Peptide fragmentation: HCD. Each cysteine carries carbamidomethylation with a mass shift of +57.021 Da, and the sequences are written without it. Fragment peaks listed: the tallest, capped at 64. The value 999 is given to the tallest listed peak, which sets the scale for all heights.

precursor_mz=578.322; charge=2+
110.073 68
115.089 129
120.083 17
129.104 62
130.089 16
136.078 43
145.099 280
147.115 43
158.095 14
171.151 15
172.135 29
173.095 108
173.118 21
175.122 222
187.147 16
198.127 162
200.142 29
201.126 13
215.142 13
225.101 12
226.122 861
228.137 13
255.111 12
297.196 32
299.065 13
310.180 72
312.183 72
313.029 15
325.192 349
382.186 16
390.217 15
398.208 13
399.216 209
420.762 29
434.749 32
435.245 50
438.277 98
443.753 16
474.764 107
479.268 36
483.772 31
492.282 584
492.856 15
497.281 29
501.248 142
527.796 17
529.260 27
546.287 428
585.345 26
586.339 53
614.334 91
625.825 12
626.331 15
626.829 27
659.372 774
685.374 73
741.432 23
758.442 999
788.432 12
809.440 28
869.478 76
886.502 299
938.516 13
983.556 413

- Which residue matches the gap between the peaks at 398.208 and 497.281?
  Observed 99.073, residue mass 99.068, matched to valine (V).

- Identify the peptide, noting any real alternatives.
  TAPQVLFSHR - confident, 99%

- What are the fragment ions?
  110.07 is Imm-H; 120.08 is Imm-F; 145.10 is a2; 158.10 is y1-NH3; 173.10 is b2; 175.12 is y1; 198.13 is internal PQ-CO; 200.14 is internal QV-CO; 225.10 is internal SH; 226.12 is internal PQ; 228.14 is internal QV; 312.18 is y2; 325.19 is internal PQV; 382.19 is y3-NH3; 398.21 is b4; 399.22 is y3; 434.75 is y7-H2O++; 435.25 is y7-NH3++; 438.28 is internal PQVL; 443.75 is y7++; 479.27 is b5-H2O; 483.77 is y8-NH3++; 492.28 is y8++; 497.28 is b5; 527.80 is y9++; 529.26 is y4-NH3; 546.29 is y4; 585.35 is internal PQVLF; 659.37 is y5; 758.44 is y6; 869.48 is y7-NH3; 886.50 is y7; 983.56 is y8

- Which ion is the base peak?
  The ion y6 accounts for m/z 758.442: the last 6 residues (VLFSHR), charge 1+.

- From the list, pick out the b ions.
  b2, b4 and b5.

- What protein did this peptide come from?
  Actin-related protein 2/3 complex subunit 2 (ARPC2, O15144), residues 194 to 203.